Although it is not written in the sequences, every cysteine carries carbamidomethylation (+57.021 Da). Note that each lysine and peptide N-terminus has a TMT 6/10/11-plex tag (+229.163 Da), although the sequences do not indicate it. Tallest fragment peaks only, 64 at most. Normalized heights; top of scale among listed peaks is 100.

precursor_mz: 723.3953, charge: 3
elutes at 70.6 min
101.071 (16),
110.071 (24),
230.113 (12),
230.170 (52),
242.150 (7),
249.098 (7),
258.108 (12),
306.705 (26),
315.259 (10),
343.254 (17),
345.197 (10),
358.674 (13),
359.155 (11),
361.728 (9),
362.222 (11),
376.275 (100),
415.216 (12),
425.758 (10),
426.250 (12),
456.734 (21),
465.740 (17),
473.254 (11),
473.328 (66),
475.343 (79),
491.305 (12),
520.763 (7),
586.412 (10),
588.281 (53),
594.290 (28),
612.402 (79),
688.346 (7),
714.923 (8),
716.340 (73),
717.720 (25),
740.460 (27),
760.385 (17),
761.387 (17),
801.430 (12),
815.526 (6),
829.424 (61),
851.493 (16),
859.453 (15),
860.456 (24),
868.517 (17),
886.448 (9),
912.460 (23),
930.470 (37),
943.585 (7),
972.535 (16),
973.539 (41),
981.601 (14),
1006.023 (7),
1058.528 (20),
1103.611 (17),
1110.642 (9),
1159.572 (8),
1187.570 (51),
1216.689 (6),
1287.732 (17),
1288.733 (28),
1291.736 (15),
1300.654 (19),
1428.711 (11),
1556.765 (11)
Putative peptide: DQDQLTQELQQHVK [secure]
Elemental formula: C87[13C]8H156N24[15N]2O31
Mass error: +0.1 ppm
Bonds covered: 13 of 13
From protein: medium-chain acyl-CoA ligase (ACSM1, A0ABI7Z394)
Location: 525-538
Species: Felis catus
Neutral mass: 2167.164 Da
Order not shown by the fragments: none
Peak labels: 101.071 [imm Q]; 110.071 [imm H]; 230.113 [int TQ]; 230.170 [intact tag]; 242.150 [int QL]; 258.108 [int QE]; 306.705 [y3++]; 345.197 [b1+]; 359.155 [int TQE]; 362.222 [y4-NH3++]; 376.275 [y1+]; 426.250 [y5-NH3++]; 473.254 [b2+]; 475.343 [y2+]; 491.305 [y6++]; 588.281 [b3+]; 612.402 [y3+]; 688.346 [a4+]; 716.340 [b4+]; 717.720 [p-NH3+++]; 740.460 [y4+]; 801.430 [a5+]; 829.424 [b5+]; 851.493 [y5-NH3+]; 868.517 [y5+]; 912.460 [b6-H2O+]; 930.470 [b6+]; 981.601 [y6+]; 1058.528 [b7+]; 1110.642 [y7+]; 1159.572 [a8+]; 1187.570 [b8+]; 1300.654 [b9+]; 1428.711 [b10+]; 1556.765 [b11+]
Apparently also in the isolation window: ICQEVLPK (2+), giving 473.328 [y2+]; 586.412 [y3+]; 760.385 [b4+]; 859.453 [b5+]; 972.535 [b6+]

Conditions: Taxon: Felis catus. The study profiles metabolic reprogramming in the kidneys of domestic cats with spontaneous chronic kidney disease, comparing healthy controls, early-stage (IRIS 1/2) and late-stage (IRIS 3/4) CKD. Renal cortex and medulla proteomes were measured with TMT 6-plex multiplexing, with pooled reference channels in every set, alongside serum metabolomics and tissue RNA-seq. Sample conditions: material: kidney medulla. enzyme=trypsin. Source instrument: Orbitrap Fusion Lumos.